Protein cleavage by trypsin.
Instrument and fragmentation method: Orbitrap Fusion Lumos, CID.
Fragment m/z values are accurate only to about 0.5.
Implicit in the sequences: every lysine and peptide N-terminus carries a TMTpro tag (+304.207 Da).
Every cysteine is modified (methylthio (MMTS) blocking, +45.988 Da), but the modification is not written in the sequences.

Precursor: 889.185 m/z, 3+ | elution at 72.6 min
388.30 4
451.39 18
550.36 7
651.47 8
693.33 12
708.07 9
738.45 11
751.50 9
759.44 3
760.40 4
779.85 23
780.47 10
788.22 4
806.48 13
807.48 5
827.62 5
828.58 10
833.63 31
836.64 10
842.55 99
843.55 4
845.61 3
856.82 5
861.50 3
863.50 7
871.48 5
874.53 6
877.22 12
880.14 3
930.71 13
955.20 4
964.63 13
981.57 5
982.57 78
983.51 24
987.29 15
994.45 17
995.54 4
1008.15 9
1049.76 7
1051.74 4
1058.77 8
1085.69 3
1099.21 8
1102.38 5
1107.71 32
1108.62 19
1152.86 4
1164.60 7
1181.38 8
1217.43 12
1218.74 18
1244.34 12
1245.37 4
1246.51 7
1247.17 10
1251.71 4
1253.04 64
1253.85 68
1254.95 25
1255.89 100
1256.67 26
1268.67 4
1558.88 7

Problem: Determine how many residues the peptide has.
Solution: 17 residues long.

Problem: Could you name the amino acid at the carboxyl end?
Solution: K, lysine.

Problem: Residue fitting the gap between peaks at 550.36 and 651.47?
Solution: Gap: 101.11 | Match: threonine (T) | Residue mass: 101.05

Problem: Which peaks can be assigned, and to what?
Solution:
842.55  b(11)^2
982.57  y(6)
1107.71  b(8)
833.63  b(11)-H2O^2
983.51  y(6) iso1
779.85  y(9)^2
1108.62  b(8) iso1
451.39  y(1)
994.45  b(7)
987.29  y(13)^2
806.48  b(5)
964.63  b(13)^2
930.71  y(12)^2
693.33  b(4)
738.45  y(4)
836.64  y(10)^2
1008.15  b(14)^2
751.50  y(8)^2
708.07  y(7)^2
1058.77  b(15)^2
1099.21  b(16)-H2O^2
651.47  y(3)
1049.76  b(15)-H2O^2
863.50  b(6)
550.36  y(2)
1164.60  b(9)
1558.88  y(9)
807.48  b(5) iso1
1102.38  y(15)^2
827.62  y(10)-H2O^2
1251.71  b(10)
1051.74  y(14)^2
995.54  b(7) iso1
1152.86  y(16)^2

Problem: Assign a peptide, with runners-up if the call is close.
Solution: GTTEIGMIGSKPFSTVK
Certainty: 99%
Could also be: none in contention

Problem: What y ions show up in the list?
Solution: y1, y2, y3, y4, y6, y7, y8, y9, y10, y12, y13, y14, y15 and y16.

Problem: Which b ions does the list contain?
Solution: b4, b5, b6, b7, b8, b9, b10, b11, b13, b14 and b15.

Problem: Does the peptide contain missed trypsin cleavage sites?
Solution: No.

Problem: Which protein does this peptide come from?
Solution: Pleckstrin homology domain-containing family A member 5 (PLEKHA5, Q9HAU0), residues 780 to 796.